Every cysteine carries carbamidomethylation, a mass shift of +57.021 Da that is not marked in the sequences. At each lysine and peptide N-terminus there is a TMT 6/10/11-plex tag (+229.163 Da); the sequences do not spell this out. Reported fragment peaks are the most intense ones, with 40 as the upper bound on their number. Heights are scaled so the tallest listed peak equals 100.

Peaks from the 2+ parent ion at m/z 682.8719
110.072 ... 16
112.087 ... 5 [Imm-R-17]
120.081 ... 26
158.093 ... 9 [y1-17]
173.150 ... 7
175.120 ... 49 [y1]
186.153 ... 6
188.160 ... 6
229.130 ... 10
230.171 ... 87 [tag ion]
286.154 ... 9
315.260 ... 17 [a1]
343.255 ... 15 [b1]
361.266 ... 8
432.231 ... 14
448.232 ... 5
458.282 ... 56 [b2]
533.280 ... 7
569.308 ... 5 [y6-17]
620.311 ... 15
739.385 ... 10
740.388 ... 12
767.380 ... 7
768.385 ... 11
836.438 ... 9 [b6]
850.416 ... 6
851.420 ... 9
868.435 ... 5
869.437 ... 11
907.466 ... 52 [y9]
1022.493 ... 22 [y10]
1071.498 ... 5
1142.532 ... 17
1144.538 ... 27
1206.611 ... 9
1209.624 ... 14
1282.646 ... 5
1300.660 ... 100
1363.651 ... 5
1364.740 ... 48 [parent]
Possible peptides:
#1 IN(deam)GYTGPGTVR (confidence 70%)
Measured neutral mass: 1363.729 Da

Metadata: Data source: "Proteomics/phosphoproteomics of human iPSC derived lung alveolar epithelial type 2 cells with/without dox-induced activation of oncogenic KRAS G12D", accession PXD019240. The specimen is from Homo sapiens. Recorded for this sample: strain: iPSC line with NKX2-1 GFP and SFTPC tdTomato reporters; material: iPSC-derived alveolar epithelial type 2 cells; genotype: doxycycline-inducible KRAS G12D in AAVS1; extract: whole proteome; tmt mix: doxycycline vs vehicle. Proteolysis: trypsin. The mass spectrometer was Q Exactive HF-X. These are deconvoluted peaks, so an ion of higher charge, the precursor included, can appear at its 1+ m/z.